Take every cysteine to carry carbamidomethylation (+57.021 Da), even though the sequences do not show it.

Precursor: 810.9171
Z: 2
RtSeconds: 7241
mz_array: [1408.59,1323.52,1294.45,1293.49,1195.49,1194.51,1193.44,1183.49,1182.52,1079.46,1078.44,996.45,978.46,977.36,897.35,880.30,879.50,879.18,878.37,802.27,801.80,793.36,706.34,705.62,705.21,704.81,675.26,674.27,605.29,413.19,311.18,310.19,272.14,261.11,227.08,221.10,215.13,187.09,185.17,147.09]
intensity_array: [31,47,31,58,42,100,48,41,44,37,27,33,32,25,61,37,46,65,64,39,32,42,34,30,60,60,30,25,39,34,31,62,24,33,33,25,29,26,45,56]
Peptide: IVPEWVTYDTEIR 0.90
Elemental formula: C75H113N17O23
Error: +0.1 ppm
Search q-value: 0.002
Source protein: UDP-glucose:glycoprotein glucosyltransferase 1 (Uggt2, E9Q4X2)
Protein positions: 1472-1484
Taxon: Mus musculus
Identified fragments:
897.35,y7
996.45,y8 +V
1182.52,y9 +W
1408.59,y11 +PE
704.81,y11++
310.19,b3 +IVP
185.17,a2
802.27,precursor-H2O++
1183.49,y9 13C

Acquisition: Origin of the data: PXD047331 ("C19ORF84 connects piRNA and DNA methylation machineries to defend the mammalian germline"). The sample originates from Mus musculus. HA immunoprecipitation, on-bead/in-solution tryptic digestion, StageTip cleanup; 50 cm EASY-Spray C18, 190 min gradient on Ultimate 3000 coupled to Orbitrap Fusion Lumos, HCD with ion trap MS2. Peptides were produced with trypsin as the protease. MS instrument: Orbitrap Fusion Lumos | fragmentation: HCD. Fragment masses are of low resolution, good to about 0.5 m/z.